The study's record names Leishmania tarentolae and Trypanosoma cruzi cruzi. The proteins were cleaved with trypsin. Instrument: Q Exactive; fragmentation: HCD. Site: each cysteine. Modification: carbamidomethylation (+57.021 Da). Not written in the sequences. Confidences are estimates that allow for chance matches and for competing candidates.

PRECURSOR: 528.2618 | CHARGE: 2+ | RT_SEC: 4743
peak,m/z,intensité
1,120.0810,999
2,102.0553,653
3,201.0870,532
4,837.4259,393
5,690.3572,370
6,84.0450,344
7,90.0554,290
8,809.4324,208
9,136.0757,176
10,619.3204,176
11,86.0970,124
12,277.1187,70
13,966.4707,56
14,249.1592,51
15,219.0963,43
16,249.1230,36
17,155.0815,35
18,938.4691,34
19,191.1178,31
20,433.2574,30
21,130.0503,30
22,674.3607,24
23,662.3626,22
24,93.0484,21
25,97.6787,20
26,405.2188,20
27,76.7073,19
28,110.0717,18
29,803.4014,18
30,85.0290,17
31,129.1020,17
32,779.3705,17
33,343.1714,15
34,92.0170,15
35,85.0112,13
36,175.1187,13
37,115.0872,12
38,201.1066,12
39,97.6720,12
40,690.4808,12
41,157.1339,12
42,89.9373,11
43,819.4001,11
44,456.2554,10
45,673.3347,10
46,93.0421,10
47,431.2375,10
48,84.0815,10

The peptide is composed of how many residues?
9 residues long.

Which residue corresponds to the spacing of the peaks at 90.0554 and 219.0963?
Taking the difference yields 129.0409, in agreement with glutamate (E), residue mass 129.0426.

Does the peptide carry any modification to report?
Negative.

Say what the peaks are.
y1+ +A at 90.06, y2+ +E at 219.10, y7+ at 779.37, b3+ +YIR at 433.26, b5+ +AD at 619.32, b6+ +A at 690.36, b7+ +F at 837.43, b8+ +E at 966.47, y2-H2O+ at 201.09, b6-NH3+ at 673.33, a2+ at 249.16, a6+ at 662.36, a7+ at 809.43, a8+ at 938.47, internal FE-CO at 249.12, internal FE at 277.12, internal RAD at 343.17, internal IRAD at 456.26, imm(E-H2O) at 84.05, imm(L/I) at 86.10, imm(E) at 102.06, imm(F) at 120.08, imm(Y) at 136.08

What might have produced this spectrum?
YIRADAFEA
Probability correct: 99%

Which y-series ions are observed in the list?
y1, y2 and y7.

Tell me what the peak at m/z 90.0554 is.
Ion y1+ is the peak at m/z 90.0554: the last residue (A), charge 1+.